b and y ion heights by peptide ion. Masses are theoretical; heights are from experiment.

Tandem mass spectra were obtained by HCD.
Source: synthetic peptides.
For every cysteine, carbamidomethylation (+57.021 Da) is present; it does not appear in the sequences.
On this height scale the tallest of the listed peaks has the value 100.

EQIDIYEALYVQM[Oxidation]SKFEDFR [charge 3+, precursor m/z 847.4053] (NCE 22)
258.108 19 b2
322.187 10 y2
371.193 5 b3
486.219 4 b4
538.247 2 y8^2
599.304 5 b5
602.277 4 y9^2
651.811 5 y10^2
713.325 2 y5
733.343 15 y11^2
762.367 6 b6
789.885 11 y12^2
825.403 20 y13^2
841.420 9 y6
889.925 35 y14^2
891.409 4 b7
962.447 2 b8
971.456 100 y15^2
1027.998 17 y16^2
1075.531 1 b9
1085.512 47 y17^2
1110.014 1 b18^2
1142.054 35 y18^2

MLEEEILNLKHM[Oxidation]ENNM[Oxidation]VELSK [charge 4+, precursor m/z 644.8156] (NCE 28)
147.113 17 y1
234.145 28 y2
245.132 81 b2
347.229 23 y3
374.174 16 b3
476.271 20 y4
503.217 8 b4
575.340 17 y5
611.306 8 y15^3
613.773 5 y10^2
632.260 12 b5
649.001 20 y16^3
675.858 5 b11^2
682.303 19 y11^2
692.015 15 y17^3
722.375 15 y6
735.029 25 y18^3
745.344 20 b6
746.350 23 y12^2
749.376 4 b12^2
778.044 100 y19^3
802.892 20 y13^2
810.716 13 b20^3
815.738 67 y20^3
836.418 12 y7
859.914 64 y14^2
916.456 69 y15^2
950.461 12 y8
972.998 21 y16^2
1037.519 27 y17^2
1079.504 4 y9
1102.040 16 y18^2
1226.539 5 y10
1363.598 5 y11

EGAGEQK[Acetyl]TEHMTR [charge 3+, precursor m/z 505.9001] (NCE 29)
175.119 6 y1
187.071 41 b2
258.108 14 b3
272.637 10 y4^2
276.167 11 y2
315.130 6 b4
337.158 4 y5^2
387.682 27 y6^2
407.207 15 y3
472.735 74 y7^2
536.764 57 y8^2
544.266 22 y4
601.285 26 y9^2
629.796 100 y10^2
673.309 14 y5
693.825 15 y12^2
774.356 29 y6
944.462 11 y7
1072.520 2 y8

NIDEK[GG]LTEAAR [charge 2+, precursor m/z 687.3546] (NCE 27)
175.119 9 y1
228.134 30 b2
246.156 8 y2
317.193 16 y3
343.161 12 b3
446.236 17 y4
451.756 7 y7^2
472.204 6 b4
516.278 6 y8^2
547.283 50 y5
564.780 5 b9^2
573.791 44 y9^2
600.299 8 b10^2
630.333 49 y10^2
660.367 58 y6
714.342 10 b5
827.426 8 b6
902.505 29 y7
928.473 4 b7
1031.548 25 y8
1057.516 3 b8
1128.553 9 b9
1146.575 100 y9
1199.590 3 b10

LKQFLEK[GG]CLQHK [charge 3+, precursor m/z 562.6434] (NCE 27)
147.113 8 y1
242.186 25 b2
284.172 13 y2
343.176 1 y5^2
370.245 13 b3
412.230 5 y3
464.245 13 y6^2
501.293 2 b7^2
517.313 4 b4
528.766 12 y7^2
581.308 1 b8^2
585.308 18 y8^2
630.397 3 b5
637.850 1 b9^2
658.843 46 y9^2
685.345 20 y5
701.879 1 b10^2
722.872 100 y10^2
759.440 5 b6
770.409 6 b11^2
786.919 35 y11^2
927.483 9 y6
1056.526 7 y7
1169.609 5 y8
1316.678 2 y9

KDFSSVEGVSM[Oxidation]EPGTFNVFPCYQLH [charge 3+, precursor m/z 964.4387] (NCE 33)
156.077 68 y1
244.129 18 b2
269.161 28 y2
391.198 13 b3
397.219 16 y3
409.187 34 y6^2
478.230 8 b4
482.721 8 y7^2
518.751 1 b10^2
560.283 23 y4
565.262 10 b5
592.269 2 b11^2
656.790 1 b12^2
664.330 21 b6
720.313 15 y5
784.351 2 b15^2
790.372 6 y13^2
793.373 18 b7
817.366 100 y6
850.394 11 b8
949.463 29 b9
964.435 42 y7
1036.495 6 b10
1063.503 7 y8
1166.517 2 b21^2
1177.546 6 y9
1183.530 5 b11
1312.573 8 b12
1324.614 2 y10